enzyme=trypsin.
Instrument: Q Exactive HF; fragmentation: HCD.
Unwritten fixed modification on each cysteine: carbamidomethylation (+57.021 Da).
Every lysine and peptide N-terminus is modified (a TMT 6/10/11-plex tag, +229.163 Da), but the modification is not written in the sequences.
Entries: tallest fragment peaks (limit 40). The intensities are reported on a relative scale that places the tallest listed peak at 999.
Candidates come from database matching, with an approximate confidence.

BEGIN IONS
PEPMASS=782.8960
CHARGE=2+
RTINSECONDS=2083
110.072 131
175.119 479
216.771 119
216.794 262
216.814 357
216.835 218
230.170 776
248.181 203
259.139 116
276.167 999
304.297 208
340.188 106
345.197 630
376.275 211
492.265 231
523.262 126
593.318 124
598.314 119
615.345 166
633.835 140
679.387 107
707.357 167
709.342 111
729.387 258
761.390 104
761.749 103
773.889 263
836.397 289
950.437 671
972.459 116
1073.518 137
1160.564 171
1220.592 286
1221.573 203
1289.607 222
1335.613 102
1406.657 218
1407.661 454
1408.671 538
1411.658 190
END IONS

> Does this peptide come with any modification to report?
Nope.

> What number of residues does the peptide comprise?
11 residues in total.

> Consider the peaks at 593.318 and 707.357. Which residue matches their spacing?
It works out to 114.039, which fits asparagine (N) (residue mass 114.043).

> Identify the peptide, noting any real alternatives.
DFTNENPLETR
Estimated confidence: 99%

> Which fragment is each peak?
* 175.119 = y1
* 276.167 = y2
* 615.345 = y5
* 729.387 = y6
* 972.459 = y8
* 1073.518 = y9
* 1220.592 = y10
* 345.197 = b1
* 492.265 = b2
* 593.318 = b3
* 707.357 = b4
* 836.397 = b5
* 950.437 = b6
* 1160.564 = b8
* 1289.607 = b9
* 259.139 = y2-NH3
* 598.314 = y5-NH3
* 773.889 = p-H2O²⁺
* 340.188 = int(PLE)
* 230.170 = cleaved tag

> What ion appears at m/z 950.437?
Ion: b6. m/z: 950.437. Corresponds to the first 6 residues (DFTNEN), charge 1+.

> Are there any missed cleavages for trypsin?
Missed sites: 0.

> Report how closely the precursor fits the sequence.
Referenced to the computed m/z of 782.8939, the error is +2.7 ppm.

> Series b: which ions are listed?
b1, b2, b3, b4, b5, b6, b8 and b9.